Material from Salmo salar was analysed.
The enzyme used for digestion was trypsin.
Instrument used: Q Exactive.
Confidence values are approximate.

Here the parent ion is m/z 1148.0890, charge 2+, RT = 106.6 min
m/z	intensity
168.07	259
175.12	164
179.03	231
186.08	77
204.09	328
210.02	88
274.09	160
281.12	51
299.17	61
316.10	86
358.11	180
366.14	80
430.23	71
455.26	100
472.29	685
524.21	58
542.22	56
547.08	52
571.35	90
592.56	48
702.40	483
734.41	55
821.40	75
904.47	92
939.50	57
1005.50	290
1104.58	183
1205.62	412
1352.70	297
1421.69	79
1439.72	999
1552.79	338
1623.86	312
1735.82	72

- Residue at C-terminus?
  Arginine, symbol R.

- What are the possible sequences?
  LQGTGSQAISFTVTSDMVPSIR (0.99)

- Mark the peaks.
  175.12 y1 | 299.17 b3 | 455.26 y4-NH3 | 472.29 y4 | 571.35 y5 | 702.40 y6 | 904.47 y8 | 1005.50 y9 | 1104.58 y10 | 1205.62 y11 | 1352.70 y12 | 1421.69 y13-H2O | 1439.72 y13 | 1552.79 y14 | 1623.86 y15

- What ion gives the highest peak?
  That peak, m/z 1439.72, is y13: the last 13 residues (SFTVTSDMVPSIR), charge 1+.

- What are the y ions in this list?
  y1, y4, y5, y6, y8, y9, y10, y11, y12, y13, y14 and y15.

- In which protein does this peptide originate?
  Complement C5 isoform X1 (c5, A0A1S3PRG9), residues 522 to 543.